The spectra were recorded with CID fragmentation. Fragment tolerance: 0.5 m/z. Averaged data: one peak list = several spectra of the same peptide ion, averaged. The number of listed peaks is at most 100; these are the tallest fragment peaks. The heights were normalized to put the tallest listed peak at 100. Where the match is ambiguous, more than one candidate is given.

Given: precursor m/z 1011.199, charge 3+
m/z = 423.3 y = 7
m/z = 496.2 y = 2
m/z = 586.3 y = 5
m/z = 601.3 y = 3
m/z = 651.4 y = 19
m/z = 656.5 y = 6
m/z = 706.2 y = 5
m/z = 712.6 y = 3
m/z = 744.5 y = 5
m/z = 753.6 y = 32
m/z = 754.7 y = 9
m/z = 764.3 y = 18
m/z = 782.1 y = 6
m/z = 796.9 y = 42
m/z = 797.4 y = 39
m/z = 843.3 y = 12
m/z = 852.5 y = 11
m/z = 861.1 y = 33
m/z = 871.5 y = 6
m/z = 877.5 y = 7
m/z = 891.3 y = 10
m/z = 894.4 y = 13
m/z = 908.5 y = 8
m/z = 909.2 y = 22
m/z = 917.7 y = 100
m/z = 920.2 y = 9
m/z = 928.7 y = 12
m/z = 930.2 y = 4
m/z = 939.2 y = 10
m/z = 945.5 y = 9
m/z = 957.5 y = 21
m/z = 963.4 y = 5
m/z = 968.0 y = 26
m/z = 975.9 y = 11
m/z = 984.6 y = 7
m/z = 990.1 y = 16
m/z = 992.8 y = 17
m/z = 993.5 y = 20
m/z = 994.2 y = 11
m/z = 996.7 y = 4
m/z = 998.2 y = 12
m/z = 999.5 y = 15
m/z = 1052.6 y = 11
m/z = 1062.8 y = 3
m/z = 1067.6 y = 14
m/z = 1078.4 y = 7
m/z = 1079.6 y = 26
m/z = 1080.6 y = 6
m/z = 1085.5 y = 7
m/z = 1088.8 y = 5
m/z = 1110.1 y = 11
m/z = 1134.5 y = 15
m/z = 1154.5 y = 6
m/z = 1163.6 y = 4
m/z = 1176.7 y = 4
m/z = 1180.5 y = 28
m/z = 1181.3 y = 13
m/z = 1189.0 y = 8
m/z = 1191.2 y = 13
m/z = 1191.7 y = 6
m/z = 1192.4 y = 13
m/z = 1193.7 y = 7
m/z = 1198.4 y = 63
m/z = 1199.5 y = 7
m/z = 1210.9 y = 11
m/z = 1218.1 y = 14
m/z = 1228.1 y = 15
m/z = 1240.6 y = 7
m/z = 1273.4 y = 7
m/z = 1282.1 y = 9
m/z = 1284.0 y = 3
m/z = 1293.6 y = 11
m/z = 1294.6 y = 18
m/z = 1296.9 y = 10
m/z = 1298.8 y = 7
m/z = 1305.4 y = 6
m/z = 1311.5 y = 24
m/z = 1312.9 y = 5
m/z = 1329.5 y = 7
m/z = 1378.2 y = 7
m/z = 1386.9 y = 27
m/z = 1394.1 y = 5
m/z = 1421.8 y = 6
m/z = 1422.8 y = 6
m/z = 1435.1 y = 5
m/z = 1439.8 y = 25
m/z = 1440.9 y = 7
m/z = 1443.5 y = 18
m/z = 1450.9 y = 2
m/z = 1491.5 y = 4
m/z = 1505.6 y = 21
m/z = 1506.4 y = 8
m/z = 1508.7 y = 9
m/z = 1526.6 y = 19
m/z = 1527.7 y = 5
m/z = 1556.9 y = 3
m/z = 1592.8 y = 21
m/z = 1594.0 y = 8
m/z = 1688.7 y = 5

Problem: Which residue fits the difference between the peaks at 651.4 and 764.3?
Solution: The gap is 112.9, which matches leucine or isoleucine (L/I), residue mass 113.1.

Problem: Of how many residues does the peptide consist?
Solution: Length: 27 residues.

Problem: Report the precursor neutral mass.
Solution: Take the m/z, subtract 1.00728, multiply what remains by 3, and you get 3030.575 Da.

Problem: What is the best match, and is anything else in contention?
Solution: LLELQDTNASIIQSPDTLSDLLNNYIK 99%

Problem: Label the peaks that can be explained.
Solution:
- y3, 423.3
- y5, 651.4
- y13(2+), 753.6
- y6, 764.3
- y14(2+), 796.9
- y15(2+), 861.1
- y7, 877.5
- y16-H2O(2+), 908.5
- y16(2+), 917.7
- b18-H2O(2+), 968.0
- b10-H2O, 1067.6
- y9, 1079.6
- y9+i, 1080.6
- b10, 1085.5
- y20(2+), 1110.1
- b21(2+), 1134.5
- b11-H2O, 1180.5
- b11-H2O+i, 1181.3
- b22(2+), 1191.2
- b11, 1198.4
- b11+i, 1199.5
- y22(2+), 1218.1
- y23(2+), 1282.1
- y11, 1293.6
- b12-NH3, 1294.6
- b24(2+), 1305.4
- b12, 1311.5
- b25(2+), 1386.9
- b13, 1439.8
- b13+i, 1440.9
- b26(2+), 1443.5
- y13, 1505.6
- y13+i, 1506.4
- b14-H2O, 1508.7
- b14, 1526.6
- b14+i, 1527.7
- y14, 1592.8
- y14+i, 1594.0

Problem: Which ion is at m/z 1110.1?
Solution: The peak at m/z 1110.1 is the ion y20(2+), which here means the last 20 residues (NASIIQSPDTLSDLLNNYIK), charge 2+.

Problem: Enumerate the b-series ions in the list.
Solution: b10, b11, b12, b13, b14, b21, b22, b24, b25 and b26.

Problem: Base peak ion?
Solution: The ion at m/z 917.7 is y16(2+), corresponding to the last 16 residues (IQSPDTLSDLLNNYIK), charge 2+.